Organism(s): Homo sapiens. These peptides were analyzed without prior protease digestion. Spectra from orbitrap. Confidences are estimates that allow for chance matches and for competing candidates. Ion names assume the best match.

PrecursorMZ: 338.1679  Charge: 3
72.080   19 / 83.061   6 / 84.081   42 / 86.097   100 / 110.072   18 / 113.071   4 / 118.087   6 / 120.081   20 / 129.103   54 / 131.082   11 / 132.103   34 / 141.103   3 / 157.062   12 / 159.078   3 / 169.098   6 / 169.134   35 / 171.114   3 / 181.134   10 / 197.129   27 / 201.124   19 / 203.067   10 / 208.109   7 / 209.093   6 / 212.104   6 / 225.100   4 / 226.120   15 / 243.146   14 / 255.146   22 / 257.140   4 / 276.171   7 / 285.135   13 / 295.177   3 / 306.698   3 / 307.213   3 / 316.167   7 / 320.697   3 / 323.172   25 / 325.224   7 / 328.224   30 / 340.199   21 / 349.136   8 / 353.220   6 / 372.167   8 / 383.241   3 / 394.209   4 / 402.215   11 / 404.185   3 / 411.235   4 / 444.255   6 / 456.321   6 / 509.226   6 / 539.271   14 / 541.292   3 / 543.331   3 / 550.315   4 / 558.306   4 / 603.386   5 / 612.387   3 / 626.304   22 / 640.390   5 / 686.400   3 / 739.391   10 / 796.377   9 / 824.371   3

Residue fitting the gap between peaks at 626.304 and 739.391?
The residue matching the gap of 113.087 is leucine or isoleucine (L/I), residue mass 113.084.

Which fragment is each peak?
imm(L/I) (86.10), y5 (626.30), y2 (255.15), imm(F) (120.08), imm(V) (72.08), imm(H) (110.07), y4 (539.27), a2 (131.08), y3 (402.22), y6 (739.39), internal SHF (372.17), internal SHFH (509.23), y1 (118.09), b2 (159.08)

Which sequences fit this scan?
ASDLSHFHV
Probability: 99%
Further peaks fit a co-eluting peptide: KNPAFKPVL/3 at m/z 338.54, with y1 (132.10), b2 (243.15), y3 (328.22), b3 (340.20), b4 (411.24), y4 (456.32), b5 (558.31), y5 (603.39), b6 (686.40)